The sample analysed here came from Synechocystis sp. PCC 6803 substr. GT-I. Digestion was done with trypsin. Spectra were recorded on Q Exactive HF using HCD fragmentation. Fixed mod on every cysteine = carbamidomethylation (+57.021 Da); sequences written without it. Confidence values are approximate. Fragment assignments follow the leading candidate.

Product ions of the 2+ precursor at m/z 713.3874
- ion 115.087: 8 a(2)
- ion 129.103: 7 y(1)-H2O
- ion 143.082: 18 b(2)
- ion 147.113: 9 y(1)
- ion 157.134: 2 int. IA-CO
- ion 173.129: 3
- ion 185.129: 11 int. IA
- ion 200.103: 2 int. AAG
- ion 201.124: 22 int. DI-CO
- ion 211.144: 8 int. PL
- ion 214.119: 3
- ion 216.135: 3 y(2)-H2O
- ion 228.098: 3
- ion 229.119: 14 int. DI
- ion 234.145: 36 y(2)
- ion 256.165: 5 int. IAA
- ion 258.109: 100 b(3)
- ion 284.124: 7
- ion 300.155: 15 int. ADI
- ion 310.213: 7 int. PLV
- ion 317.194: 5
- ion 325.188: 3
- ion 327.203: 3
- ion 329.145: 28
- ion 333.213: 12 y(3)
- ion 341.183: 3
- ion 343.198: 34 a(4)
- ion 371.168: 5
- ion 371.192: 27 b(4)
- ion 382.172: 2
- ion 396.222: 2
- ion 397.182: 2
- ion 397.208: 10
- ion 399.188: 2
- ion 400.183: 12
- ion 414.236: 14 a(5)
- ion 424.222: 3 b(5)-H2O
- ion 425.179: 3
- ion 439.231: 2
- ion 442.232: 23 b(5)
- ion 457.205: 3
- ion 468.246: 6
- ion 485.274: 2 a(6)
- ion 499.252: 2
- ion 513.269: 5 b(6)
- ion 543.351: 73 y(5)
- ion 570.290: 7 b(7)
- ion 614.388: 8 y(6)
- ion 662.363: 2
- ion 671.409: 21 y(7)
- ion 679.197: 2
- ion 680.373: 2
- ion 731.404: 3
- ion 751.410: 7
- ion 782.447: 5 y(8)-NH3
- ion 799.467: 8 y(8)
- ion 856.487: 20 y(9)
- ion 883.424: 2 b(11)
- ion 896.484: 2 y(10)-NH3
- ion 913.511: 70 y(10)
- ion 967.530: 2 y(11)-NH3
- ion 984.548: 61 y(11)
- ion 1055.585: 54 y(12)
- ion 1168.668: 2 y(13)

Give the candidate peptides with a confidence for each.
AADIAAGGQGAPLVSK - 0.99

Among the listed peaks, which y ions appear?
y1, y2, y3, y5, y6, y7, y8, y9, y10, y11, y12 and y13.

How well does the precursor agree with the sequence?
-1.5 ppm, based on a calculated m/z of 713.3884.

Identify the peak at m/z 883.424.
m/z 883.424 corresponds to b(11), i.e. the first 11 residues (AADIAAGGQGA), charge 1+.